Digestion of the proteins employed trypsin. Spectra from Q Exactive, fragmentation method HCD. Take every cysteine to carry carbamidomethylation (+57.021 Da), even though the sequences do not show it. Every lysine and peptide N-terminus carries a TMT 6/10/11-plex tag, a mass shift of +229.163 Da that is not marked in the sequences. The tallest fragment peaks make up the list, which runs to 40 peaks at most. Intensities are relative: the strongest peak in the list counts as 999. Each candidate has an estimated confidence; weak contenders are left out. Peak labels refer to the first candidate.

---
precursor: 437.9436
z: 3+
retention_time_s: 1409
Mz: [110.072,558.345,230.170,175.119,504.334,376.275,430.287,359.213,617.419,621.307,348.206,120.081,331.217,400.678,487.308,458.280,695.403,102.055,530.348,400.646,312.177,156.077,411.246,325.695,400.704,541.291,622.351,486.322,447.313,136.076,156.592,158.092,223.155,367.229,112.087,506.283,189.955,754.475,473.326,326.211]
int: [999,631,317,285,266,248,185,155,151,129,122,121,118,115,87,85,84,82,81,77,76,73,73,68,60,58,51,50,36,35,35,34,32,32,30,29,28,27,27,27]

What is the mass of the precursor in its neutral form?
Multiplying (m/z − 1.00728) by 3 gives a neutral mass of 1310.809 Da.

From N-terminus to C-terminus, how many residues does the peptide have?
Its length is 7 residues.

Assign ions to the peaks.
376.275 [y1 +K], 504.334 [y2 +Q], 617.419 [y3 +L], 754.475 [y4 +H], 331.217 [b1 +T], 430.287 [b2 +V], 558.345 [b3 +Q], 695.403 [b4 +H], 348.206 [b4++], 486.322 [y2-H2O], 487.308 [y2-NH3], 530.348 [a3], 110.072 [Imm-H], 230.170 [whole tag]

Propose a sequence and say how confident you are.
#1 TVQHLQK: 0.99

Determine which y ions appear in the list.
y1, y2, y3 and y4.

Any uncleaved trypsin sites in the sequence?
Zero missed sites.

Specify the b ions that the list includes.
b1, b2, b3 and b4.

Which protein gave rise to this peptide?
Rho GTPase activating protein 25 (Arhgap25, A0A8I6A5M6), residues 559 to 565.